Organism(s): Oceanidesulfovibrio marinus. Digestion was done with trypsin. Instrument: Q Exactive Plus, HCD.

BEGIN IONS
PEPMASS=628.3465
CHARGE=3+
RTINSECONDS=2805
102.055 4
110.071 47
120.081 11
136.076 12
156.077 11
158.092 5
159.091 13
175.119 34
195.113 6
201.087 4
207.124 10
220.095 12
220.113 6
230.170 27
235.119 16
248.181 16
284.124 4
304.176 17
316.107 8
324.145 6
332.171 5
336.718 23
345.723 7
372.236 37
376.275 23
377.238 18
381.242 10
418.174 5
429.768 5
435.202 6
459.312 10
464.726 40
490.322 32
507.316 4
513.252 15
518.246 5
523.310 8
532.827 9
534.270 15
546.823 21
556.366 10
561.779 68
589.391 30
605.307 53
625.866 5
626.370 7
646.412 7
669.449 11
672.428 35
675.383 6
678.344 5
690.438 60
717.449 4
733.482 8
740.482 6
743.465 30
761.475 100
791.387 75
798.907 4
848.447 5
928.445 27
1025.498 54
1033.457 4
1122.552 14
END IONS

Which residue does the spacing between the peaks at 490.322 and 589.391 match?
The distance between the peaks is 99.069, which fits the residue mass of valine (V), 99.068.

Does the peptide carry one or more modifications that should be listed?
Yes, modified as follows: a TMT 6/10/11-plex tag on the N-terminus.

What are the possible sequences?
{"(tmt)-FIVTAPPHWAVMER": "99%"}

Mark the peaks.
ion	m/z
immonium E	102.06
immonium H	110.07
immonium F	120.08
y1-NH3+	158.09
immonium W	159.09
y1+	175.12
internal-PP	195.11
internal-PH-CO	207.12
cleaved tag	230.17
internal-PH	235.12
internal-HW	324.15
internal-PPH	332.17
b1+	377.24
y3-NH3+	418.17
y3+	435.20
y7++	464.73
b2+	490.32
y8++	513.25
y4+	534.27
b8++	546.82
y9++	561.78
b3+	589.39
y5+	605.31
b4-H2O+	672.43
b10++	675.38
b4+	690.44
a5+	733.48
b5-H2O+	743.47
b5+	761.48
y6+	791.39
y7+	928.45
y8+	1025.50
y9+	1122.55